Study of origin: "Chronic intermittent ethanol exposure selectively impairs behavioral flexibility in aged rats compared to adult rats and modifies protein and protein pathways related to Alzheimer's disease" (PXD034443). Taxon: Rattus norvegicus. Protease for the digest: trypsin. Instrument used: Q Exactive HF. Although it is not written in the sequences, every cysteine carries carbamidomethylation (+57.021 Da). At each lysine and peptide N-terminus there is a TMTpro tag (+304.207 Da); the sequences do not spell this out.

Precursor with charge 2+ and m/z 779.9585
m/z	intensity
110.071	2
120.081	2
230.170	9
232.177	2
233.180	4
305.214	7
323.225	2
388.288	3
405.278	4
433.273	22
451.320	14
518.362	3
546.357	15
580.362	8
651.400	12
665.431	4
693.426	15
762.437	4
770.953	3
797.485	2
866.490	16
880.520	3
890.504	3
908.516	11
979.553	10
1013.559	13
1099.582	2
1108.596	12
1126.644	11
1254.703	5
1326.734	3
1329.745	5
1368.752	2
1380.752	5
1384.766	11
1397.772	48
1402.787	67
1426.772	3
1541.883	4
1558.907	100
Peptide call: QLFSQAEK
How sure: secure, 99%
Alternative assignments: none
Formula: C58[13C]14H117N13[15N]4O20
Calculated mass: 1557.9012 Da
Intensity explained: 61%
Bond coverage: 6 of 7
Taxon: Rattus norvegicus
Interpreted peaks:
immonium F	120.081
whole tag	305.214
a1	405.278
b1	433.273
y1	451.320
a2	518.362
b2	546.357
y2	580.362
y3	651.400
a3	665.431
b3	693.426
parent-H2O++	770.953
y5	866.490
a5	880.520
b5-H2O	890.504
b5	908.516
b6	979.553
y6	1013.559
b7	1108.596
y7	1126.644
parent	1558.907